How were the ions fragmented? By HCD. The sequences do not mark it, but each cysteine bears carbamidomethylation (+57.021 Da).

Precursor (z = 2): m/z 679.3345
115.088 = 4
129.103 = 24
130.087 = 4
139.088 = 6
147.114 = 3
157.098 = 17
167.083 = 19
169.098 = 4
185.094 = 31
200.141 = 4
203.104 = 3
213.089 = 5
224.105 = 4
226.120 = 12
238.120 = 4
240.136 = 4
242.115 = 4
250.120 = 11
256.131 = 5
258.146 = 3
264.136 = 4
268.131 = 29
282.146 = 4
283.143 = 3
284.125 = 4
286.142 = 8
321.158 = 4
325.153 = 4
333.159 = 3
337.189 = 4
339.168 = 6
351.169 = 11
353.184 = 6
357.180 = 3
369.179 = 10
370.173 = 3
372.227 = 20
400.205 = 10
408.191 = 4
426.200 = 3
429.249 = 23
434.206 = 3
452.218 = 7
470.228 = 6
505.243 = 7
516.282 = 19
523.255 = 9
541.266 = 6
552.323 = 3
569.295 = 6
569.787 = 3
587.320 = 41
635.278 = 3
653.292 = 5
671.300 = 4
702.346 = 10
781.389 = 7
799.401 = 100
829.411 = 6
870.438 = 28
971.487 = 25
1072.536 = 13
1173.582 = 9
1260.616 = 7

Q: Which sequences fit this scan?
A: PSTTTAPDASGPQK
ID confidence: 90%
Could also be: none

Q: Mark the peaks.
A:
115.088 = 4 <?>
129.103 = 24 <y1-H2O>
130.087 = 4 <y1-NH3>
139.088 = 6 <?>
147.114 = 3 <y1>
157.098 = 17 <a2>
167.083 = 19 <b2-H2O>
169.098 = 4 <internal AP>
185.094 = 31 <b2>
200.141 = 4 <?>
203.104 = 3 <internal TT>
213.089 = 5 <internal PD>
224.105 = 4 <internal SGP-H2O>
226.120 = 12 <internal PQ>
238.120 = 4 <?>
240.136 = 4 <?>
242.115 = 4 <internal SGP>
250.120 = 11 <?>
256.131 = 5 <?>
258.146 = 3 <a3>
264.136 = 4 <?>
268.131 = 29 <b3-H2O>
282.146 = 4 <?>
283.143 = 3 <internal GPQ>
284.125 = 4 <internal APD>
286.142 = 8 <b3>
321.158 = 4 <?>
325.153 = 4 <?>
333.159 = 3 <?>
337.189 = 4 <?>
339.168 = 6 <?>
351.169 = 11 <?>
353.184 = 6 <?>
357.180 = 3 <?>
369.179 = 10 <b4-H2O>
370.173 = 3 <internal SGPQ>
372.227 = 20 <y3>
400.205 = 10 <y8++>
408.191 = 4 <?>
426.200 = 3 <?>
429.249 = 23 <y4>
434.206 = 3 <?>
452.218 = 7 <?>
470.228 = 6 <b5-H2O>
505.243 = 7 <?>
516.282 = 19 <y5>
523.255 = 9 <?>
541.266 = 6 <b6-H2O>
552.323 = 3 <?>
569.295 = 6 <?>
569.787 = 3 <?>
587.320 = 41 <y6>
635.278 = 3 <?>
653.292 = 5 <?>
671.300 = 4 <?>
702.346 = 10 <y7>
781.389 = 7 <y8-H2O>
799.401 = 100 <y8>
829.411 = 6 <?>
870.438 = 28 <y9>
971.487 = 25 <y10>
1072.536 = 13 <y11>
1173.582 = 9 <y12>
1260.616 = 7 <y13>

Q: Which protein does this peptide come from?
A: Peroxisomal biogenesis factor 19 (PEX19, P40855), residues 39 to 52.

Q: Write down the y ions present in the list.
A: y1, y3, y4, y5, y6, y7, y8, y9, y10, y11, y12 and y13.

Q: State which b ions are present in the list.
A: b2 and b3.